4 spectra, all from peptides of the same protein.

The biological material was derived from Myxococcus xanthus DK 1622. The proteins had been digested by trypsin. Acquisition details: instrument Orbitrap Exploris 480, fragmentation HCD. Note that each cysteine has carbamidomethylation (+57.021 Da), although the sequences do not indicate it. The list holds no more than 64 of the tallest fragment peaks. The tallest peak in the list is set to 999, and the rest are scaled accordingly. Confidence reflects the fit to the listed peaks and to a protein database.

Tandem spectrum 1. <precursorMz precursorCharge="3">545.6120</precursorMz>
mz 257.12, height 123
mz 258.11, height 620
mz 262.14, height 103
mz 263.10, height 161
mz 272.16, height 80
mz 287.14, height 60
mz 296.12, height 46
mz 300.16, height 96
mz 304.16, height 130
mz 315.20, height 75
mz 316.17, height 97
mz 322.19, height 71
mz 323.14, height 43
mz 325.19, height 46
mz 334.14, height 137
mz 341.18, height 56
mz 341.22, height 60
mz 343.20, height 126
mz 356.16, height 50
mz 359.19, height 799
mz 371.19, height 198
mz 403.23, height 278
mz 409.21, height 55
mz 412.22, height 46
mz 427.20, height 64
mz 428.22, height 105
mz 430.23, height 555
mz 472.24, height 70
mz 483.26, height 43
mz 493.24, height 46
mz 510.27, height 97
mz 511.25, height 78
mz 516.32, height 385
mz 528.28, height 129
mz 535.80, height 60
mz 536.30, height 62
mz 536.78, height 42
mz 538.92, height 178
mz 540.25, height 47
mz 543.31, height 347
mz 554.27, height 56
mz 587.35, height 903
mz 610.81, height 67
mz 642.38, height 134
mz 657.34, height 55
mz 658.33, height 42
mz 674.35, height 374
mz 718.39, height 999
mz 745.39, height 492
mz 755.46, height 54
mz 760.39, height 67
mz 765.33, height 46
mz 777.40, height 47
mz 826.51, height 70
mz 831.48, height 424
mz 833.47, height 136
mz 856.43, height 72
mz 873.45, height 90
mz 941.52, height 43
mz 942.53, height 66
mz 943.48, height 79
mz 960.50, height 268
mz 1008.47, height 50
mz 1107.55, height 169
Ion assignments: {"b3+": 257.12, "y2+": 262.14, "y5++": 272.16, "int. SQA": 287.14, "int. AMI": 316.17, "y3-H2O+": 341.18, "int. ATGL": 343.20, "y3+": 359.19, "y4-H2O+": 412.22, "y8-H2O++": 428.22, "y4+": 430.23, "b6-H2O+": 510.27, "b6-NH3+": 511.25, "b6+": 528.28, "y5+": 543.31, "y10++": 554.27, "b7-H2O+": 657.34, "y6+": 674.35, "y7+": 745.39, "y8-NH3+": 856.43, "y8+": 873.45, "y9+": 960.50, "y10+": 1107.55}
Candidate peptides: {"GQATGLFSQAMIAPDK": "almost certain, 99%"}
Probable second peptide in the scan: GAELMALVER, charge 2, m/z 544.79; its peaks: b3+ 258.11, y2+ 304.16, b4+ 371.19, y3+ 403.23, y4+ 516.32, y5+ 587.35, y6+ 718.39, y7+ 831.48

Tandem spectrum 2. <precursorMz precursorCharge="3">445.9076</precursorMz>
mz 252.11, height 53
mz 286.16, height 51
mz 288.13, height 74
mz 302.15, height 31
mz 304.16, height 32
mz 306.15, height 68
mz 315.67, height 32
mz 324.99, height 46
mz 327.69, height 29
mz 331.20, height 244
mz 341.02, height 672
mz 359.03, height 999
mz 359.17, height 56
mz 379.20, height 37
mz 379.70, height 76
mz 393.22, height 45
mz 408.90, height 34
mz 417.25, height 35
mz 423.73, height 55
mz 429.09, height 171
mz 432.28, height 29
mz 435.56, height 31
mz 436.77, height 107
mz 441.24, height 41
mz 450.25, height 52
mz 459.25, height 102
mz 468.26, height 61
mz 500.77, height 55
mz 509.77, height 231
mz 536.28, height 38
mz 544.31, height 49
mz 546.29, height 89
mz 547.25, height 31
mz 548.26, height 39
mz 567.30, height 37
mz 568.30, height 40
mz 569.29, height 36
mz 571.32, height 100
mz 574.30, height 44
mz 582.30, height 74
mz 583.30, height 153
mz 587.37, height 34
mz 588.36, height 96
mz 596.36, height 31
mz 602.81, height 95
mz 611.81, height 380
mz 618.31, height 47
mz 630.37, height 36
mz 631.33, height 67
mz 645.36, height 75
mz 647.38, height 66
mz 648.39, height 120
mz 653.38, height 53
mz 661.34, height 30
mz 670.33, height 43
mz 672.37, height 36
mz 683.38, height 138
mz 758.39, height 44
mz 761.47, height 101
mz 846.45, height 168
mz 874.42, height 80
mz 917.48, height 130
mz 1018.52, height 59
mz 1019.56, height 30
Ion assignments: {"int. GFT-H2O": 288.13, "int. GFT": 306.15, "y3+": 331.20, "y7++": 423.73, "y4-H2O+": 450.25, "y8++": 459.25, "y4+": 468.26, "y9-H2O++": 500.77, "y9++": 509.77, "y10-H2O++": 574.30, "y10++": 583.30, "y11-H2O++": 602.81, "y11++": 611.81, "y6+": 683.38, "y7+": 846.45, "y8+": 917.48, "y9+": 1018.52}
Candidate peptides: {"LGFTAYSKHPSK": "almost certain, 99%"}

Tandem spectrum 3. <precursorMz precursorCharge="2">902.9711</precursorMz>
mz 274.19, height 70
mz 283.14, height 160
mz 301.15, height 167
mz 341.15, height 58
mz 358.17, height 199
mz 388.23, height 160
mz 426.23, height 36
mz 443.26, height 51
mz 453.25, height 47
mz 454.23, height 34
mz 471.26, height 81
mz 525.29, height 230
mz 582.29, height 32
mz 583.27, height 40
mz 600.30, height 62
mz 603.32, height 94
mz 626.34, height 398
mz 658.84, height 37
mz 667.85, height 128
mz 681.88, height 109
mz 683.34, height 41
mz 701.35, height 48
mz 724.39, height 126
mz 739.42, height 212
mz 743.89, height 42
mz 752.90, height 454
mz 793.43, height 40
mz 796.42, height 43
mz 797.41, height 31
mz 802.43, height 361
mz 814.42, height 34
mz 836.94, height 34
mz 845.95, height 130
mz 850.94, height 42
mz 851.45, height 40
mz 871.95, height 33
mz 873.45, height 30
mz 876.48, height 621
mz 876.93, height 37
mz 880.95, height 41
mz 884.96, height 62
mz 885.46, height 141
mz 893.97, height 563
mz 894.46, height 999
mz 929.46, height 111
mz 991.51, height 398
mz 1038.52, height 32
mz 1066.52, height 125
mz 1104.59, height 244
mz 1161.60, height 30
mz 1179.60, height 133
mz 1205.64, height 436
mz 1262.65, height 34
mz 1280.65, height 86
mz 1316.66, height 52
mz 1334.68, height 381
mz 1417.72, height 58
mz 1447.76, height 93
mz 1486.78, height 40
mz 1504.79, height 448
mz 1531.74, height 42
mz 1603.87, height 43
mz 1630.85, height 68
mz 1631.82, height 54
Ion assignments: {"y2+": 274.19, "b3-H2O+": 283.14, "b3+": 301.15, "b4-NH3+": 341.15, "b4+": 358.17, "y3+": 388.23, "a5+": 443.26, "b5-H2O+": 453.25, "b5-NH3+": 454.23, "b5+": 471.26, "y4+": 525.29, "b6-H2O+": 582.29, "b6-NH3+": 583.27, "b6+": 600.30, "y10++": 603.32, "y5+": 626.34, "y11-H2O++": 658.84, "y11++": 667.85, "b7-H2O+": 683.34, "b7+": 701.35, "y12++": 724.39, "y6+": 739.42, "y13-H2O++": 743.89, "y13++": 752.90, "y14-H2O++": 793.43, "b8-H2O+": 796.42, "b8-NH3+": 797.41, "y14++": 802.43, "b8+": 814.42, "y15-H2O++": 836.94, "y15++": 845.95, "y7+": 876.48, "precursor-H2O++": 893.97, "precursor-NH3++": 894.46, "b9+": 929.46, "y8+": 991.51, "a10+": 1038.52, "b10+": 1066.52, "y9+": 1104.59, "b11-H2O+": 1161.60, "b11+": 1179.60, "y10+": 1205.64, "b12+": 1280.65, "y11-H2O+": 1316.66, "y11+": 1334.68, "y12+": 1447.76, "y13-H2O+": 1486.78, "y13+": 1504.79, "y14+": 1603.87}
Candidate peptides: {"NSVGLETLDHLTHNVR": "almost certain, 99%"}

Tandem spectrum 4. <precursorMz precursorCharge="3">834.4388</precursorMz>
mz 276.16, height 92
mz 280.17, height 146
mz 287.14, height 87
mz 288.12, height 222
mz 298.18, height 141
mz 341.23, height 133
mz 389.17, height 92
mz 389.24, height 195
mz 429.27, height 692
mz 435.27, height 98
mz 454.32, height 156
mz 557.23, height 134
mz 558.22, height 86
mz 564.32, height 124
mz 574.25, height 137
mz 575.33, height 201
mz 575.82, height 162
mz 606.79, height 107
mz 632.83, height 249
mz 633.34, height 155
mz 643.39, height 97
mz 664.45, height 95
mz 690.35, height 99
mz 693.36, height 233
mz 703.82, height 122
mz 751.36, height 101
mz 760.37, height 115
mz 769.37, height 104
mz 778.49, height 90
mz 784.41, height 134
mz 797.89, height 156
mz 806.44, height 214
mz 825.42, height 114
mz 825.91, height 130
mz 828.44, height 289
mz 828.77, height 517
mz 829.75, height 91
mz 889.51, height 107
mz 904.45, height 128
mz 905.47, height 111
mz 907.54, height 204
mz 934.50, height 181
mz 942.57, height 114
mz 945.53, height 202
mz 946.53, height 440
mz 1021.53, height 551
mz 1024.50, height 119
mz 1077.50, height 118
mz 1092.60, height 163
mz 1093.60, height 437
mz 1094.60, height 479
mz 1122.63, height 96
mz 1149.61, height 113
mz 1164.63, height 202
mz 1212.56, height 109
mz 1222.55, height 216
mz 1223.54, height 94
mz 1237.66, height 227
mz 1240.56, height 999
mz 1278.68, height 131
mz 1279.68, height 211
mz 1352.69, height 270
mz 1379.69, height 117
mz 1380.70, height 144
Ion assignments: {"b3+": 341.23, "y3+": 435.27, "y4+": 564.32, "y10++": 632.83, "b6+": 664.45, "y11++": 690.35, "y5+": 693.36, "b7+": 778.49, "b14++": 784.41, "y13++": 797.89, "y6+": 806.44, "precursor-H2O+++": 828.44, "precursor-NH3+++": 828.77, "b8+": 907.54, "y7+": 934.50, "y8+": 1021.53, "y17++": 1024.50, "b10+": 1122.63, "b11+": 1237.66, "b12+": 1352.69, "y11+": 1379.69, "y11+ iso1": 1380.70}
Candidate peptides: {"AIRIPLNESQDDKSQIEEFIR": "almost certain, 99%"}
Probable second peptide in the scan: SEATNAFGSGELILEK, charge 2, m/z 833.42; its peaks: y2+ 276.16, b3+ 288.12, b4+ 389.17, y3+ 389.24, b6+ 574.25, y9+ 945.53, y10+ 1092.60

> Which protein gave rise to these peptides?
4-hydroxyphenylpyruvate dioxygenase (hppD, Q1D8M0).

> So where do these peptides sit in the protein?
LGFTAYSKHPSK (34-45), NSVGLETLDHLTHNVR (154-169), GQATGLFSQAMIAPDK (196-211), AIRIPLNESQDDKSQIEEFIR (212-232).

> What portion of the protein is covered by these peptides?
65 out of 354 residues (18%).